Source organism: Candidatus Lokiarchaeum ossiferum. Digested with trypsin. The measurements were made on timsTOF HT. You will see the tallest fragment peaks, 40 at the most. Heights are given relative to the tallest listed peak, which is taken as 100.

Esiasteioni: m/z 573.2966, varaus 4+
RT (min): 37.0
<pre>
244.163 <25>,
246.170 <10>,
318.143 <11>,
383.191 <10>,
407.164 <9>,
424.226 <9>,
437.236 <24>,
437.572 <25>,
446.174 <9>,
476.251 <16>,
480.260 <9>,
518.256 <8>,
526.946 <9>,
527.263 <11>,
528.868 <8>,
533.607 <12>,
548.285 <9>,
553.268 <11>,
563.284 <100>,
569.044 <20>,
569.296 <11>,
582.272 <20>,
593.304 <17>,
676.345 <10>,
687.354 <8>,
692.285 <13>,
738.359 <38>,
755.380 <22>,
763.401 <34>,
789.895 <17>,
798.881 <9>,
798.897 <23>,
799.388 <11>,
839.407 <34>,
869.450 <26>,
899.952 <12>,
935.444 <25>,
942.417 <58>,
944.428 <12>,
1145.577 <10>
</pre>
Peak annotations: 244.16 is y2, 476.25 is y4, 563.28 is y5, 763.40 is y7, 935.44 is y9, 869.45 is y16++, 687.35 is y19+++, 553.27 is b5, 1145.58 is b10, 407.16 is b4-H2O, 755.38 is b14-H2O++, 798.90 is b15-H2O++, 799.39 is b15-NH3++, 569.04 is parent-NH3++++, 318.14 is int PGY, 383.19 is int PIGD, 424.23 is int TGHK, 593.30 is int PGYFK, 569.30 is parent-NH3++++ isotope
Match: ETGHKPGYFKPIGDSLSMTPK (90%)
PTMs: none; Elemental formula: C103H160N26O31S; Share of listed intensity explained: 53%; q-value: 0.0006; From protein: DRTGG domain-containing protein (NEF87_001707, A0ABY6HPJ4); Taxon: Candidatus Lokiarchaeum; Neutral mass: 2289.157 Da; Order taken from the database: E1-T2, G3-K5, P6-K10, P11-I12, G13-D14, S15-L16, M18-T19, P20-K21